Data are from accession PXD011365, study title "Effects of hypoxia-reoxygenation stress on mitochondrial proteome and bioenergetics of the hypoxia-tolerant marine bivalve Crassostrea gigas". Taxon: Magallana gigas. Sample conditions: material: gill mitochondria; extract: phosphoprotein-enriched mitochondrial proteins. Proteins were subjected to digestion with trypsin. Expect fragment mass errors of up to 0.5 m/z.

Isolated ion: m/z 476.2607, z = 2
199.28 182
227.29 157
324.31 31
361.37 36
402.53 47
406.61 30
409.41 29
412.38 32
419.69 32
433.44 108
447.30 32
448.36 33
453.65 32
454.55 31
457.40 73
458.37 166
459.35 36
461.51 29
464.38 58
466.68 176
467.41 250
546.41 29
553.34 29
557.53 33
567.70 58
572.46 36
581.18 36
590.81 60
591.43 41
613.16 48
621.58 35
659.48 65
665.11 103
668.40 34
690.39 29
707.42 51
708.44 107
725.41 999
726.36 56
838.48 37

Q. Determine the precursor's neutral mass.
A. Using (m/z − 1.00728) × 2, the mass is 950.507 Da.

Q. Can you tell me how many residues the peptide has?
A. The peptide has 9 residues.

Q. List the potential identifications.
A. LLGSSFEAK, 0.99

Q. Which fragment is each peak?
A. 199.28 (a2+), 227.29 (b2+), 458.37 (b5+), 459.35 (b5+ isotope), 467.41 (parent-H2O++), 668.40 (y6+), 707.42 (y7-H2O+), 708.44 (y7-NH3+), 725.41 (y7+), 726.36 (y7+ isotope), 838.48 (y8+)

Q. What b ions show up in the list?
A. b2 and b5.

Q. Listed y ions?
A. y6, y7 and y8.

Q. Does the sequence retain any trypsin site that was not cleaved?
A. Zero.

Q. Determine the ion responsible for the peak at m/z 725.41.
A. m/z 725.41 is identified as y7+, representing the last 7 residues (GSSFEAK), charge 1+.